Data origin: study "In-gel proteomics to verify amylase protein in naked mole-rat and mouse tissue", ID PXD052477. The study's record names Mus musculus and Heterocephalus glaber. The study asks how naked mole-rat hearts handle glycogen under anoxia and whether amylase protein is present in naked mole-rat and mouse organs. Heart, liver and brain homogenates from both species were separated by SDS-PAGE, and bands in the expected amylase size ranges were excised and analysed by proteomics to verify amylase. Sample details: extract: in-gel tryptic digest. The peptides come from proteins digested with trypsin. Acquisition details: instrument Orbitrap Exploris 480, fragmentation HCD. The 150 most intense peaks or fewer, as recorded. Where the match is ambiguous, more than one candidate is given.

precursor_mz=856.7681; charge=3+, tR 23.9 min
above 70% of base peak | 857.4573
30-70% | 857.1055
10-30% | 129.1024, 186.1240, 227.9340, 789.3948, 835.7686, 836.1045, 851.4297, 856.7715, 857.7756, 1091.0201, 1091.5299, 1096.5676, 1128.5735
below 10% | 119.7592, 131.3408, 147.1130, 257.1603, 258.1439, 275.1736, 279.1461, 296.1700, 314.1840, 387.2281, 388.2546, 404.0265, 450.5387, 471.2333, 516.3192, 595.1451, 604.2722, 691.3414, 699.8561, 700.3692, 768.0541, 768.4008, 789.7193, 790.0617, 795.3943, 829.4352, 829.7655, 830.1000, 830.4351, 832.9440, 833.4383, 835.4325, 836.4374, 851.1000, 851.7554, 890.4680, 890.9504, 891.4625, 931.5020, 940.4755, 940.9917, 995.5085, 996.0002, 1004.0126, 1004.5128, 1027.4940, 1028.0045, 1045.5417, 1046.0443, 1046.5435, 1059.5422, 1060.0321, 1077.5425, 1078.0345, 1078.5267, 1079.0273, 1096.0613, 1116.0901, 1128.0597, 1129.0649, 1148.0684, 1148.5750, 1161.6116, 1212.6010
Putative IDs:
* GKQTM[Oxidation]QVDEHARPQTSLEQLQK [90%]
Chemical formula: C106H178N34O38S | Monoisotopic mass: 2567.2762 Da | Error: +2.4 ppm | Share of listed intensity explained: 52% | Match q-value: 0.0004 | Neutral mass: 2567.282 Da | Order not fixed by the main ion series: G1-K2, Q6-V7, E9-E18
Ions assigned: 857.11 (precursor+++ iso1) | 856.77 (precursor+++) | 835.77 (precursor-CH4SO+++ iso1) | 129.10 (y1-H2O+) | 789.39 (b7+) | 1091.02 (b19++) | 836.10 (precursor-CH4SO+++ iso2) | 851.43 (precursor-NH3+++ iso1) | 1091.53 (b19++ iso1) | 1096.57 (y19-CH4SO++ iso1) | 186.12 (b2+) | 851.10 (precursor-NH3+++) | 1004.51 (y17++ iso1) | 258.14 (y2-NH3+) | 1004.01 (y17++) | 836.44 (precursor-CH4SO+++ iso3) | 1128.06 (y19++) | 1096.06 (y19-CH4SO++) | 835.43 (precursor-CH4SO+++) | 147.11 (y1+) | 1078.03 (y18++ iso1) | 257.16 (y2-H2O+) | 1045.54 (y18-CH4SO++) | 1046.04 (y18-CH4SO++ iso1) | 833.44 (y14++ iso1) | 296.17 (b3-H2O+) | 314.18 (b3+) | 275.17 (y2+) | 1046.54 (y18-CH4SO++ iso2) | 516.32 (y4+) | 890.47 (y15++) | 1077.54 (y18++) | 995.51 (y17-NH3++) | 1079.03 (y18++ iso3) | 832.94 (y14++) | 1078.53 (y18++ iso2) | 388.25 (y3+)